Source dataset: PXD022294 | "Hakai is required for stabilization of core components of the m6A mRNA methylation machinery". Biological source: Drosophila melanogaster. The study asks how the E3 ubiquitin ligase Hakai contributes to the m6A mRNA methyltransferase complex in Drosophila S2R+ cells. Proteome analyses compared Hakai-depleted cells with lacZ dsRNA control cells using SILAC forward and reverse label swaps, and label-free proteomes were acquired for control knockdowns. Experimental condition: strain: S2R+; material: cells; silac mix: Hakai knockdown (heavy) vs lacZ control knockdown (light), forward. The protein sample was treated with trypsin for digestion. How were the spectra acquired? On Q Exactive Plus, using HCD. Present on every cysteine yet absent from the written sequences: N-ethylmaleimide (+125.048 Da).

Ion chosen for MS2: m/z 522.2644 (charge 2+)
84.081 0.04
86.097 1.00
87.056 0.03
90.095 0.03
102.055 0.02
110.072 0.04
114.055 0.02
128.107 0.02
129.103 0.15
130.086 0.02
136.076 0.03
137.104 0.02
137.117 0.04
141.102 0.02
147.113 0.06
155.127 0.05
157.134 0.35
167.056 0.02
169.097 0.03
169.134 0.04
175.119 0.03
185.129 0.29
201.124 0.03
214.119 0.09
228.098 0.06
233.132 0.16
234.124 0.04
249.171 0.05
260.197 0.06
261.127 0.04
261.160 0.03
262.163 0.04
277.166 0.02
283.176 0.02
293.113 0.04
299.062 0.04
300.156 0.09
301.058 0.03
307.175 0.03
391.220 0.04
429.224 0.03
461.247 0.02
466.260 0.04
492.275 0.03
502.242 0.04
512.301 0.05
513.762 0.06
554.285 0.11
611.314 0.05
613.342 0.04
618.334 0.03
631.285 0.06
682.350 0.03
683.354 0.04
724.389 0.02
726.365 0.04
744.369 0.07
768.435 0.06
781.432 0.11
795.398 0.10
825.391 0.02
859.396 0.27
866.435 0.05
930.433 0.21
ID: IADLEM[Oxidation]AEK[Label:13C(6)15N(2)] (confident, 99%)
Calculated monoisotopic mass: 1042.5096 Da
Matched intensity: 56%
Neutral mass: 1042.514 Da
Fragment matches: 155.13 y1; 502.24 y4; 631.29 y5; 744.37 y6; 859.40 y7; 930.43 y8; 185.13 b2; 300.16 b3; 137.12 y1-H2O; 726.37 y6-H2O; 795.40 y7-CH4SO; 866.44 y8-CH4SO; 157.13 a2; 86.10 L/I immonium; 102.06 E immonium